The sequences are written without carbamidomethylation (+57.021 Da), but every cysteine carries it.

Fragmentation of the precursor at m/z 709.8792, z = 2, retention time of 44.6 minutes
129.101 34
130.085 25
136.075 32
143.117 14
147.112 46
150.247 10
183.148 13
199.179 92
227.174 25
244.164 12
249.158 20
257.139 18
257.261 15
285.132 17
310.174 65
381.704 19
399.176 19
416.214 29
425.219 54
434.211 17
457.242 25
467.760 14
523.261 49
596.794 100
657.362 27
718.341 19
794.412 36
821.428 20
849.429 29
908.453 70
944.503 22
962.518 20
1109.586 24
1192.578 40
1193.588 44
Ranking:
  LIFHNHSIFYK	near certain
PTMs: none
Molecular formula: C70H99N17O15
Intensity explained: 86%
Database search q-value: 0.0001
Protein match: Nuclear antigen Sp100 (Sp100, Q8C405)
Location: 540-550
Protein's organism: Mus musculus
Observed mass: 1417.744 Da
Order not fixed by the main ion series: none
Peak assignments: 129.101 -> y1-H2O, 130.085 -> y1-NH3, 136.075 -> imm(Y), 147.112 -> y1, 199.179 -> a2, 227.174 -> b2, 257.139 -> int. FH-CO, 285.132 -> int. FH, 310.174 -> y2, 381.704 -> b6²⁺, 399.176 -> int. FHN, 416.214 -> b7-H2O²⁺, 425.219 -> b7²⁺, 457.242 -> y3, 523.261 -> y8²⁺, 596.794 -> y9²⁺, 657.362 -> y5, 794.412 -> y6, 849.429 -> b7, 908.453 -> y7, 944.503 -> b8-H2O, 962.518 -> b8, 1109.586 -> b9, 1192.578 -> y9, 1193.588 -> y9 M+1

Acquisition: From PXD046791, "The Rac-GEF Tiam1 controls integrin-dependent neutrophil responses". The origin of the sample is Mus musculus. The sample: material: neutrophils; treatment: fMLP; bait GST-Rac1-G15A; extract: GST-Rac1-G15A pull-down, high-pH reversed-phase fractions. Proteolysis was carried out with trypsin. Note that the data were acquired on Orbitrap Fusion Lumos with HCD fragmentation.